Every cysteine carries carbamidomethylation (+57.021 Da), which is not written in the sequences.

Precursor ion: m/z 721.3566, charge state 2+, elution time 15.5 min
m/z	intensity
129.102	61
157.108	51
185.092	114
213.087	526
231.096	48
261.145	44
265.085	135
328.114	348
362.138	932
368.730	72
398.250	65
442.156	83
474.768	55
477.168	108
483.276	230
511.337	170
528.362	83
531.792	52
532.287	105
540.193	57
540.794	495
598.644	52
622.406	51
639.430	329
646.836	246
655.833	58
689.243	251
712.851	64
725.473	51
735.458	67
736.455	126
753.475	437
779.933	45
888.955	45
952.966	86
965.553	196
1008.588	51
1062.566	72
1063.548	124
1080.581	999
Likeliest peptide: RQILKNPDDPDM
Reliability: 99%
Calculated mass: 1440.7031 Da | Precursor mass error: -3.1 ppm | Intensity explained: 91% | Backbone bonds with an ion: 8 of 11 | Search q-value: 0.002 | Species: Homo sapiens | Precursor neutral mass: 1440.699 Da
What each peak is: b9 at 1080.581 | y3 at 362.138 | int PD at 213.087 | b9++ at 540.794 | b6 at 753.475 | int PDD at 328.114 | b5 at 639.430 | y6 at 689.243 | b11++ at 646.836 | b8++ at 483.276 | b8 at 965.553 | b4 at 511.337 | y2 at 265.085 | b6-NH3 at 736.455 | b9-NH3 at 1063.548 | int PD-CO at 185.092 | y4 at 477.168 | b9-NH3++ at 532.287 | int NPDD at 442.156 | b6-NH3++ at 368.730 | b9-H2O at 1062.566 | b6-H2O at 735.458 | b3 at 398.250 | parent-NH3++ at 712.851 | int PDDPD at 540.193 | b8-NH3++ at 474.768 | b9-H2O++ at 531.792 | b5-NH3 at 622.406 | a6 at 725.473

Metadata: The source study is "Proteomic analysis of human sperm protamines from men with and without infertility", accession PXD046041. The sample was prepared from Homo sapiens. Experimental condition: material: sperm; extract: acid-extracted protamines, gel bands of protamine 1 and 2. The proteins had been digested by chymotrypsin. For these measurements the instrument was Orbitrap Fusion Lumos.